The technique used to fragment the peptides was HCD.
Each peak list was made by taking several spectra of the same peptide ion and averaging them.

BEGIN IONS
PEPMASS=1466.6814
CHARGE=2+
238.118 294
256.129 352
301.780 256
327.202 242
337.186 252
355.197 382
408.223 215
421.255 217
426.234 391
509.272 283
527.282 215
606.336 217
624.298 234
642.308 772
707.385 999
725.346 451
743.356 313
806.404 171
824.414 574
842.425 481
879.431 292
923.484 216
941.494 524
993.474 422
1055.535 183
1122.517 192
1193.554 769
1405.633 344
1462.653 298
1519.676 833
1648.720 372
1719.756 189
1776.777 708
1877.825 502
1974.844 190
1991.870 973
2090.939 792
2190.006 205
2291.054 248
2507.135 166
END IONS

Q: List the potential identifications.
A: PGTVATDTVVNTGAEGGPDAENGDTGQFVR
Estimated confidence: fairly high
Close rivals: GPTVATDTVVNTGAEGGPDAENGDTGQFVR - very low
These differ by one swap of neighbours.

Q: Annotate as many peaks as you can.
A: 238.118 -> b3-H2O; 256.129 -> b3; 327.202 -> a4; 337.186 -> b4-H2O; 355.197 -> b4; 408.223 -> b5-H2O; 421.255 -> y3; 426.234 -> b5; 509.272 -> b6-H2O; 527.282 -> b6; 606.336 -> y5; 624.298 -> b7-H2O; 642.308 -> b7; 707.385 -> y6; 725.346 -> b8-H2O; 743.356 -> b8; 824.414 -> b9-H2O; 842.425 -> b9; 879.431 -> y8; 923.484 -> b10-H2O; 941.494 -> b10; 993.474 -> y9; 1055.535 -> b11; 1122.517 -> y10; 1193.554 -> y11; 1405.633 -> y13; 1462.653 -> y14; 1519.676 -> y15; 1648.720 -> y16; 1719.756 -> y17; 1776.777 -> y18; 1877.825 -> y19; 1974.844 -> y20-NH3; 1991.870 -> y20; 2090.939 -> y21; 2190.006 -> y22; 2291.054 -> y23; 2507.135 -> y25

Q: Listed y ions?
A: y3, y5, y6, y8, y9, y10, y11, y13, y14, y15, y16, y17, y18, y19, y20, y21, y22, y23 and y25.

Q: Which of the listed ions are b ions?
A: b3, b4, b5, b6, b7, b8, b9, b10 and b11.

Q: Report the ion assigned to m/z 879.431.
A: That's y8 at m/z 879.431, in other words the last 8 residues (GDTGQFVR), charge 1+.

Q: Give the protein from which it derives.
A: Antigen 43 (flu, P39180), residues 179 to 208.